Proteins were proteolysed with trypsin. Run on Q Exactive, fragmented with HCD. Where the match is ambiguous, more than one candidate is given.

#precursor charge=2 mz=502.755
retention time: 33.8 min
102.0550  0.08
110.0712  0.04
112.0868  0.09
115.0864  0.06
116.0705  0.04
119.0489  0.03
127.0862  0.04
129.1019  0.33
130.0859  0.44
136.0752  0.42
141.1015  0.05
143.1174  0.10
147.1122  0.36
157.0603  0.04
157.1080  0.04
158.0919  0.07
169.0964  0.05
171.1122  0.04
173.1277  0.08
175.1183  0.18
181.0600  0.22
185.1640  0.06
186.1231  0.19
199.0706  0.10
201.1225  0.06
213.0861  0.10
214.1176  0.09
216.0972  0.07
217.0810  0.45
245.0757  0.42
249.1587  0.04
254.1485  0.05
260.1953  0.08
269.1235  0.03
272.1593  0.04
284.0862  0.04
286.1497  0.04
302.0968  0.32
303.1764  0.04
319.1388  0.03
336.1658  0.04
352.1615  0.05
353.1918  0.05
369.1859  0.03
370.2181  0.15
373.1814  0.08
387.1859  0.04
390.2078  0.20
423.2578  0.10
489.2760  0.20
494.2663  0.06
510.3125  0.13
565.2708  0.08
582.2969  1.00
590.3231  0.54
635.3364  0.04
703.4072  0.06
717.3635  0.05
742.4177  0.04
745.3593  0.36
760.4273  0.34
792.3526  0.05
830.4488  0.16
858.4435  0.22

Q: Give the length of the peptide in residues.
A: It contains 9 residues.

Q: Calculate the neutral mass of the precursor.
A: In daltons, 1003.495, from (m/z − 1.00728) × 2.

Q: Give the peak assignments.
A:
mz,ion
175.1183,y1
303.1764,y2
390.2078,y3
489.2760,y4
590.3231,y5
703.4072,y6
760.4273,y7
245.0757,b2
302.0968,b3
157.1080,y1-18
158.0919,y1-17
286.1497,y2-17
373.1814,y3-17
742.4177,y7-18
284.0862,b3-18
217.0810,a2
254.1485,int GLT-18
272.1593,int GLT
102.0550,imm(E)
112.0868,imm(R-17)

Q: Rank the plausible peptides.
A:
#1 DEGLTVSQR 99%

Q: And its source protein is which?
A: Uncharacterized protein (Bma-gei-15, A0A7I4KIW4), residues 598 to 606.

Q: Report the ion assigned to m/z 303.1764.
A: m/z 303.1764 is y2: the last 2 residues (QR), charge 1+.

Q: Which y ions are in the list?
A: y1, y2, y3, y4, y5, y6 and y7.

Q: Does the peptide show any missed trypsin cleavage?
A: No missed sites.